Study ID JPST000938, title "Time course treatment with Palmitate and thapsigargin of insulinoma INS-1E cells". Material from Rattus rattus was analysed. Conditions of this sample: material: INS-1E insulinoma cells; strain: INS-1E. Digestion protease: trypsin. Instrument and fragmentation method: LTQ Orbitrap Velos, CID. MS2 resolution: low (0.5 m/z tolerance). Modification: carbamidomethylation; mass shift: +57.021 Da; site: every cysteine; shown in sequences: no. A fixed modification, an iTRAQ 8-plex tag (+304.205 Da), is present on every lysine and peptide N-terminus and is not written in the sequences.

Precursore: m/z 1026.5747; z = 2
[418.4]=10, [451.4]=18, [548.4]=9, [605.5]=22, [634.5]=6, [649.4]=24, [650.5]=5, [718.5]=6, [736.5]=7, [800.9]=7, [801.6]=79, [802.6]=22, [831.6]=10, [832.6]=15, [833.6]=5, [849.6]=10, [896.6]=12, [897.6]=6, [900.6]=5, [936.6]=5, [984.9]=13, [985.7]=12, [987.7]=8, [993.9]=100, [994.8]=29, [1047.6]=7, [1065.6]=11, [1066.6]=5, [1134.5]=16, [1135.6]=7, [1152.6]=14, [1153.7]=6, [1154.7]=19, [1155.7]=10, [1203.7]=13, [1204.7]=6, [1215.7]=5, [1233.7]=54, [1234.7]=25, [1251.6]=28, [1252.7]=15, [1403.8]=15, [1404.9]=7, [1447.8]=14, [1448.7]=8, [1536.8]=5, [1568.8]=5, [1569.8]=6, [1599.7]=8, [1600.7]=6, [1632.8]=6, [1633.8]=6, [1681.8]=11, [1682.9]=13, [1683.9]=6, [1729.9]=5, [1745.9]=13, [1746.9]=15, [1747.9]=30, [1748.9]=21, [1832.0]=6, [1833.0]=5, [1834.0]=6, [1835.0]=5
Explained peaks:
451.4 → y1
548.4 → y2
605.5 → y3
649.4 → b4
650.5 → b4 isotope
718.5 → b5-H2O
736.5 → b5
801.6 → y5
802.6 → y5 isotope
831.6 → b6-H2O
849.6 → b6
900.6 → y6
936.6 → b7
987.7 → y7
1047.6 → b8-H2O
1065.6 → b8
1066.6 → b8 isotope
1134.5 → b9-H2O
1152.6 → b9
1153.7 → b9 isotope
1203.7 → y9
1204.7 → y9 isotope
1233.7 → b10-H2O
1234.7 → b10-H2O isotope
1251.6 → b10
1252.7 → b10 isotope
1403.8 → y11
1404.9 → y11 isotope
1447.8 → b12
1448.7 → b12 isotope
Top candidate: SAADSISESVPVGPK
Confidence: 0.99
Also possible: -
Modifications: only the fixed ones | Elemental formula: C75[13C]14H150N22[15N]2O30 | Calculated mass: 2051.1360 Da | Intensity explained: 52% | Backbone bonds with an ion: 10 of 14 | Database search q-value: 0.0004 | Source protein: Ubiquitin carboxyl-terminal hydrolase (Usp5, A6ILL7) | Position in protein: 779-793 | Order not shown by the fragments: S1-D4, P11-V12